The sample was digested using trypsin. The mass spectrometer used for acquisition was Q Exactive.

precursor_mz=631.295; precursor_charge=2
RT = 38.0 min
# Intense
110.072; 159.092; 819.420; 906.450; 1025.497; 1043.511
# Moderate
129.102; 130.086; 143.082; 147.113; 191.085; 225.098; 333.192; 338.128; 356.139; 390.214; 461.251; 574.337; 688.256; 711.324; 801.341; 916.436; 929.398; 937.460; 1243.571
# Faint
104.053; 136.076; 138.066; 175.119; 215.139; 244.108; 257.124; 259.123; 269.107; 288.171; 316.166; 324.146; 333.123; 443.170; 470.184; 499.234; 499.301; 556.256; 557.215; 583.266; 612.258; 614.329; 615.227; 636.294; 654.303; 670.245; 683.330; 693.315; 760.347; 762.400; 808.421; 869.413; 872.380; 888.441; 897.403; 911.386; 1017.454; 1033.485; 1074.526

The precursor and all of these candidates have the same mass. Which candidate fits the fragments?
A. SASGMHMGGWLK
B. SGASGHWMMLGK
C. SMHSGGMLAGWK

SMHSGGMLAGWK, labeled C.

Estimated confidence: firm, 99%
Annotation: 110.072 -> imm(H), 906.450 -> y9, 1043.511 -> y10, 1025.497 -> y10-H2O, 819.420 -> y8, 159.092 -> imm(W), 147.113 -> y1, 390.214 -> y3, 338.128 -> b3-H2O, 356.139 -> b3, 461.251 -> y4, 129.102 -> y1-H2O, 130.086 -> y1-NH3, 225.098 -> int. HS, 688.256 -> b7, 333.192 -> y2, 929.398 -> b10, 191.085 -> a2, 574.337 -> y5, 801.341 -> b8, 557.215 -> b6, 269.107 -> int. MH, 443.170 -> b4, 762.400 -> y7, 888.441 -> y9-H2O, 333.123 -> int. SGGM, 244.108 -> int. GW, 316.166 -> y2-NH3, 911.386 -> b10-H2O, 670.245 -> b7-H2O, 104.053 -> imm(M), 872.380 -> b9